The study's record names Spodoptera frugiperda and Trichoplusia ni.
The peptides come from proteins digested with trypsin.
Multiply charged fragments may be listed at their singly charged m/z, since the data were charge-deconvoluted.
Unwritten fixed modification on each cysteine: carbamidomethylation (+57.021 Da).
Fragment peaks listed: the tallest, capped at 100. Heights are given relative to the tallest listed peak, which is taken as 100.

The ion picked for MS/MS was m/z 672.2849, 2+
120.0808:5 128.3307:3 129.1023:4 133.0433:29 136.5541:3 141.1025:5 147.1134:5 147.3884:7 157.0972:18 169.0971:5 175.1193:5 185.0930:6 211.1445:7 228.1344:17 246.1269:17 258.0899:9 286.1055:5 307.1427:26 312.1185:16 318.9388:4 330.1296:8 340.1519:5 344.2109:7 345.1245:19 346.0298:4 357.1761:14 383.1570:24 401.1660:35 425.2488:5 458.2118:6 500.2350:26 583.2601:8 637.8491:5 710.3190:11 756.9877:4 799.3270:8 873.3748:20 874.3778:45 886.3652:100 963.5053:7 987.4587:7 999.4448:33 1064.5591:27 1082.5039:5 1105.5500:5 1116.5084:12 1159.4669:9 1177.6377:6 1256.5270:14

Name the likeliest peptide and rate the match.
SPCISSEFECK, probability 99%

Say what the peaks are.
120.08 (imm F), 129.10 (y1-18), 133.04 (imm C(cam)), 147.11 (y1), 157.10 (a2), 185.09 (b2), 258.09 (int. PC), 307.14 (y2), 345.12 (b3), 458.21 (b4), 500.24 (y8(2+)), 583.26 (y4), 799.33 (y6), 886.37 (y7), 999.44 (y8), 1159.47 (y9), 1256.53 (y10)

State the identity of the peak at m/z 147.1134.
m/z 147.1134 is y1: the last residue (K), charge 1+.

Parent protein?
Very low-density lipoprotein receptor-like isoform X8 (LOC118276760, A0A9R0DX10, Spodoptera frugiperda), residues 294 to 304; it is shared, with other genes numbering 2.